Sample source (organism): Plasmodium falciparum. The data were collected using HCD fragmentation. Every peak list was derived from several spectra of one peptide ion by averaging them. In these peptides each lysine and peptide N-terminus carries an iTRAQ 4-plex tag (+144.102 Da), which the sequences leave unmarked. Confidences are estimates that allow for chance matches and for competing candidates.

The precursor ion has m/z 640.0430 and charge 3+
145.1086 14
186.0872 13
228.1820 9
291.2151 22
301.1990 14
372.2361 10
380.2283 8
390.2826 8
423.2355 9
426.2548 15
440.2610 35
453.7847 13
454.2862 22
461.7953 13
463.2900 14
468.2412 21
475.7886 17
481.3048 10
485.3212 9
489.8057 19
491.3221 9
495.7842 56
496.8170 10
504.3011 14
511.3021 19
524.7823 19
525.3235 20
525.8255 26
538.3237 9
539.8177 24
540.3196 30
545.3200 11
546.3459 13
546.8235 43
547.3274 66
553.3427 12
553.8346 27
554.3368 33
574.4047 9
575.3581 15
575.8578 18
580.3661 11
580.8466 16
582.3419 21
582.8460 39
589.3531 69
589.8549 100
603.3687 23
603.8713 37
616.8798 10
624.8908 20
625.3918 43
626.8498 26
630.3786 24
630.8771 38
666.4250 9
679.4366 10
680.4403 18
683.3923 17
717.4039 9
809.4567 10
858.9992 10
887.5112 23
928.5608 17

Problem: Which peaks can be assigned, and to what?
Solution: 440.2610 y4, 553.3427 y5 +L, 666.4250 y6 +L, 928.5608 y8 +VY, 717.4039 y12++, 809.4567 y14++ +AL, 858.9992 y15++ +V, 301.1990 b2 +GV, 372.2361 b3 +A, 485.3212 b4 +L, 495.7842 b8++, 545.3200 b9++ +V, 626.8498 b10++ +Y, 683.3923 b11++ +L, 423.2355 y4-NH3, 145.1086 tag ion

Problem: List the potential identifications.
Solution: GVALHRPDVYLLPPAR
Confidence: 0.99